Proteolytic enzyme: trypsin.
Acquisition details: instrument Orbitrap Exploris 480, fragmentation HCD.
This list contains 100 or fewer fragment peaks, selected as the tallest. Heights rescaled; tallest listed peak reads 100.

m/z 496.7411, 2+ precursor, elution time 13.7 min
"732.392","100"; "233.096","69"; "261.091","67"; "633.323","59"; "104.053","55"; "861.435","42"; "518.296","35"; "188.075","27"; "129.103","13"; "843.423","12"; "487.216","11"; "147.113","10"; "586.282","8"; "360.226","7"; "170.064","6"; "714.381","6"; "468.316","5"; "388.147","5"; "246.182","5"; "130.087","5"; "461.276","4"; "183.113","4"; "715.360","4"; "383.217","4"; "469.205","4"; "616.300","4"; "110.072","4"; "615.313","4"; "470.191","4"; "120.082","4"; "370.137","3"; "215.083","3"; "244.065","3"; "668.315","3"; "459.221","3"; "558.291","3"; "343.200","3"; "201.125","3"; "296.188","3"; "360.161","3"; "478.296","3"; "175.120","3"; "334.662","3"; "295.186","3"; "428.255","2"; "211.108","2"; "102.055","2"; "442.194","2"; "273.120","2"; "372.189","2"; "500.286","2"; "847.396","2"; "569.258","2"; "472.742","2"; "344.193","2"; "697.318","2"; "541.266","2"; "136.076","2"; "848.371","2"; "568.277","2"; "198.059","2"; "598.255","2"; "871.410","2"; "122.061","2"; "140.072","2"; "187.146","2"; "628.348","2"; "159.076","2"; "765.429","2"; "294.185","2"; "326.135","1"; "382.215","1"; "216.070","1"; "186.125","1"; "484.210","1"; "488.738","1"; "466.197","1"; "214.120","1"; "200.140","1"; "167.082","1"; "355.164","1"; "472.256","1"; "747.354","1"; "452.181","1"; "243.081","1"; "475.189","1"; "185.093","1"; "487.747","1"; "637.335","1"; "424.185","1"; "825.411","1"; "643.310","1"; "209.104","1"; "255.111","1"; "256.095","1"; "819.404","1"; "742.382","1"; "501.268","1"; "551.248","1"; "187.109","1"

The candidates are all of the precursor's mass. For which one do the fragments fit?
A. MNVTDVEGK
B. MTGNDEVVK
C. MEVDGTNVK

C.

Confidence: 0.99
Ions assigned: 147.113 y1, 246.182 y2, 360.226 y3, 461.276 y4, 518.296 y5, 633.323 y6, 732.392 y7, 861.435 y8, 261.091 b2, 360.161 b3, 475.189 b4, 129.103 y1-H2O, 130.087 y1-NH3, 343.200 y3-NH3, 500.286 y5-H2O, 501.268 y5-NH3, 615.313 y6-H2O, 616.300 y6-NH3, 714.381 y7-H2O, 715.360 y7-NH3, 843.423 y8-H2O, 243.081 b2-H2O, 233.096 a2, 159.076 int GT, 186.125 int NV-CO, 214.120 int NV, 255.111 int GTN-H2O, 273.120 int GTN, 372.189 int GTNV, 388.147 int DGTN, 102.055 imm. E, 104.053 imm. M